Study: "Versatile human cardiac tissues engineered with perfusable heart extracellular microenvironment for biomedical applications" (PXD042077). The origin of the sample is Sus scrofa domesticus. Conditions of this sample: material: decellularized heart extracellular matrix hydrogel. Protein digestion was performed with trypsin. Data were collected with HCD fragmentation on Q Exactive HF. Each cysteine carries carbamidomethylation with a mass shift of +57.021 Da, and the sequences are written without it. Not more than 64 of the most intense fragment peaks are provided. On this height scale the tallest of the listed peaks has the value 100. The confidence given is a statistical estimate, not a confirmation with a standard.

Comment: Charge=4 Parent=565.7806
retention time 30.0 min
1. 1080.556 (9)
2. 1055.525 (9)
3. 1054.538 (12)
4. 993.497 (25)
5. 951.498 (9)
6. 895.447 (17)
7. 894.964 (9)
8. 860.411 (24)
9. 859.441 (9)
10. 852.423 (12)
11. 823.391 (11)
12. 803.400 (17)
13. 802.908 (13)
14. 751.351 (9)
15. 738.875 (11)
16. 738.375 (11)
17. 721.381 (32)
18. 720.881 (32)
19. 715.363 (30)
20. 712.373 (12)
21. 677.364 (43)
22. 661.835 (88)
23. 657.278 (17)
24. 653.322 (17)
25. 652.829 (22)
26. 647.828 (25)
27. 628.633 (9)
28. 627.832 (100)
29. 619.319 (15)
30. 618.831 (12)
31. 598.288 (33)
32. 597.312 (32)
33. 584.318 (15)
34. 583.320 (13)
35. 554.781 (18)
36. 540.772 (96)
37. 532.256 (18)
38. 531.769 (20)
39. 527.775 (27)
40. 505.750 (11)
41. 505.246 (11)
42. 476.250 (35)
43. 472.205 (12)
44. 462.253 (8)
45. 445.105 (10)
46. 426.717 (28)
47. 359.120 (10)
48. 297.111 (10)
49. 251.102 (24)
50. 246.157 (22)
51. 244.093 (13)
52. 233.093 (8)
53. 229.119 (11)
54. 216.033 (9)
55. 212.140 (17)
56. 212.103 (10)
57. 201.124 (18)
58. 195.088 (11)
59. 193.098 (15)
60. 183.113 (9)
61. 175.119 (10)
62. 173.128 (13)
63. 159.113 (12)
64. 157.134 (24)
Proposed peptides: {"LDDQANYSVSLTNHRGENVK": 0.90}
Modified residues: none; Calculated mass: 2259.0880 Da; Mass error: +2.3 ppm; Bond coverage: 9 of 19; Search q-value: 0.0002; Neutral mass: 2259.093 Da
Peak assignments:
1. 1080.556 (9) (?)
2. 1055.525 (9) (?)
3. 1054.538 (12) (y9)
4. 993.497 (25) (?)
5. 951.498 (9) (?)
6. 895.447 (17) (?)
7. 894.964 (9) (y16^2)
8. 860.411 (24) (?)
9. 859.441 (9) (y15^2)
10. 852.423 (12) (?)
11. 823.391 (11) (?)
12. 803.400 (17) (?)
13. 802.908 (13) (?)
14. 751.351 (9) (?)
15. 738.875 (11) (?)
16. 738.375 (11) (?)
17. 721.381 (32) (y13^2 13C)
18. 720.881 (32) (y13^2)
19. 715.363 (30) (?)
20. 712.373 (12) (y13-NH3^2)
21. 677.364 (43) (y12^2)
22. 661.835 (88) (?)
23. 657.278 (17) (b6)
24. 653.322 (17) (?)
25. 652.829 (22) (?)
26. 647.828 (25) (?)
27. 628.633 (9) (?)
28. 627.832 (100) (y11^2)
29. 619.319 (15) (y11-NH3^2)
30. 618.831 (12) (y11-H2O^2)
31. 598.288 (33) (?)
32. 597.312 (32) (?)
33. 584.318 (15) (y10^2)
34. 583.320 (13) (?)
35. 554.781 (18) (?)
36. 540.772 (96) (?)
37. 532.256 (18) (?)
38. 531.769 (20) (?)
39. 527.775 (27) (y9^2)
40. 505.750 (11) (?)
41. 505.246 (11) (?)
42. 476.250 (35) (?)
43. 472.205 (12) (b4)
44. 462.253 (8) (?)
45. 445.105 (10) (?)
46. 426.717 (28) (?)
47. 359.120 (10) (int DDQ)
48. 297.111 (10) (?)
49. 251.102 (24) (?)
50. 246.157 (22) (?)
51. 244.093 (13) (?)
52. 233.093 (8) (?)
53. 229.119 (11) (b2)
54. 216.033 (9) (?)
55. 212.140 (17) (?)
56. 212.103 (10) (?)
57. 201.124 (18) (a2)
58. 195.088 (11) (?)
59. 193.098 (15) (?)
60. 183.113 (9) (?)
61. 175.119 (10) (?)
62. 173.128 (13) (?)
63. 159.113 (12) (?)
64. 157.134 (24) (?)